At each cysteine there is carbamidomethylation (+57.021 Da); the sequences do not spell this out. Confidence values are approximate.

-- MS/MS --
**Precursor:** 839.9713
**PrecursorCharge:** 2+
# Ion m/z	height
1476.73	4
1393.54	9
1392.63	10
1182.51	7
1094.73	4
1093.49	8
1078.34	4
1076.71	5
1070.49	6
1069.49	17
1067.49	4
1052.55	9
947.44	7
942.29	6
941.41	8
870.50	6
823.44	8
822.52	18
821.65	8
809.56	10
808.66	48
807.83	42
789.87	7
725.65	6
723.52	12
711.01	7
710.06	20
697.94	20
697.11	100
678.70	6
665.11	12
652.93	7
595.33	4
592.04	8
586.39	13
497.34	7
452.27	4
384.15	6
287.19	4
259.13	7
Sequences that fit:
* (+26)-LFPLIQAM(ox)HPTLAGK (80%)
* other (20%)
Precursor neutral mass: 1677.928 Da
Peaks accounted for: 697.11 = y13(2+); 1069.49 = y10; 586.39 = y6; 723.52 = y7; 1392.63 = y13; 1052.55 = y10-NH3; 1393.54 = y13 M+1; 1093.49 = b9; 592.04 = y11(2+); 941.41 = y9; 1182.51 = y11; 259.13 = a2; 497.34 = b4; 870.50 = y8; 1070.49 = y10 M+1; 384.15 = b3; 1076.71 = b9-NH3; 287.19 = b2

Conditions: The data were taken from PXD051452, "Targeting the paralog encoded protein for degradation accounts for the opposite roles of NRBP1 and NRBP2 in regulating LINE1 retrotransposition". The analysed material came from Homo sapiens. CHAPS lysis, anti-NRBP1/2 or IgG immunoprecipitation on Protein G Dynabeads, 4–12% Bis-Tris gel, in-gel trypsin digestion; nanoLC C18 on LTQ Orbitrap XL (TOP5) or Orbitrap Elite (TOP25), data-dependent acquisition. Sample conditions: strain: MCF-7; material: cells; extract: immunoprecipitate, in-gel trypsin digest. The digestion used trypsin. Low-resolution MS/MS; allow 0.5 m/z on fragment masses.